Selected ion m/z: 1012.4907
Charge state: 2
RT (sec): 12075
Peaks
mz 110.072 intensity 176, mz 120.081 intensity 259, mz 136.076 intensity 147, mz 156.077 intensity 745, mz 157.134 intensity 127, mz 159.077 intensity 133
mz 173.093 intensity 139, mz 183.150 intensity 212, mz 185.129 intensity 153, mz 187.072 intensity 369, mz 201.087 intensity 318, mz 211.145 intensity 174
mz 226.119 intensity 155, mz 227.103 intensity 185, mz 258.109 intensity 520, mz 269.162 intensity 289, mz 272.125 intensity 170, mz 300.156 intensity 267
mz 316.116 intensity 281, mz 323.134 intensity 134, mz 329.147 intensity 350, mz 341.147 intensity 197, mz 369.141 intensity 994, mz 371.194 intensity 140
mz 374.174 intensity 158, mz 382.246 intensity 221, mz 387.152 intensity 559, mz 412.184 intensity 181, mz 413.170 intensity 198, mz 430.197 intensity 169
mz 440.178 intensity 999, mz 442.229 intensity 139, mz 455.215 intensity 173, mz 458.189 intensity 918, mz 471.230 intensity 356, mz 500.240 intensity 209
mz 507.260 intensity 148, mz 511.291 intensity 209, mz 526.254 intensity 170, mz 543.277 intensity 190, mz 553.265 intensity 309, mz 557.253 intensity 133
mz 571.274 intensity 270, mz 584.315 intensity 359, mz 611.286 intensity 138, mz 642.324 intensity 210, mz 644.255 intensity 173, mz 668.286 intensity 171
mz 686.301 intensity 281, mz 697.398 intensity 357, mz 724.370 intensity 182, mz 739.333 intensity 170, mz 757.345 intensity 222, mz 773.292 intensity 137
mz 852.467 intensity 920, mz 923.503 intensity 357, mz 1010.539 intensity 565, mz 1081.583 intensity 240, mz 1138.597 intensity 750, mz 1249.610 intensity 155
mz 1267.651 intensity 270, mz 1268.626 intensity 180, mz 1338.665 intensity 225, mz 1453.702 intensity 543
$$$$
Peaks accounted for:
156.077 → y1 +H
269.162 → y2 +L
382.246 → y3 +L
511.291 → y4 +E
642.324 → y5 +M
852.467 → y7 +PL
923.503 → y8 +A
1010.539 → y9 +S
1081.583 → y10 +A
1138.597 → y11 +G
1267.651 → y12 +E
1338.665 → y13 +A
1453.702 → y14 +D
201.087 → b2 +EA
272.125 → b3 +A
387.152 → b4 +D
458.189 → b5 +A
571.274 → b6 +I
686.301 → b7 +D
757.345 → b8 +A
369.141 → b4-H2O
440.178 → b5-H2O
553.265 → b6-H2O
668.286 → b7-H2O
739.333 → b8-H2O
173.093 → a2
430.197 → a5
543.277 → a6
157.134 → internal AI-CO
159.077 → internal AS
183.150 → internal PL-CO
185.129 → internal AI
187.072 → internal AD
211.145 → internal PL
258.109 → internal AAD
300.156 → internal DAI
316.116 → internal DAE
329.147 → internal AADA
371.194 → internal ADAI
374.174 → internal LME
471.230 → internal PLME
584.315 → internal PLMEL
697.398 → internal PLMELL
110.072 → imm H
Best match: EAADAIDAEGASAPLMELLH
Probability correct: 0.99
Mods: none; Precursor mass error: +5.0 ppm; Explained intensity: 82%; Cleavages seen: 17 of 19; Taxon: Homo sapiens; Measured neutral mass: 2022.967 Da; Residues whose order the peaks leave open: E1-A2, P14-L15

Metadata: The sample originates from Homo sapiens. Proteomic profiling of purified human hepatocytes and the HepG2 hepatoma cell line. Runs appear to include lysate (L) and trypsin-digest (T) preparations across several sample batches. Conditions of this sample: method: Q Exactive, LC-MS/MS. Fragmentation method: HCD.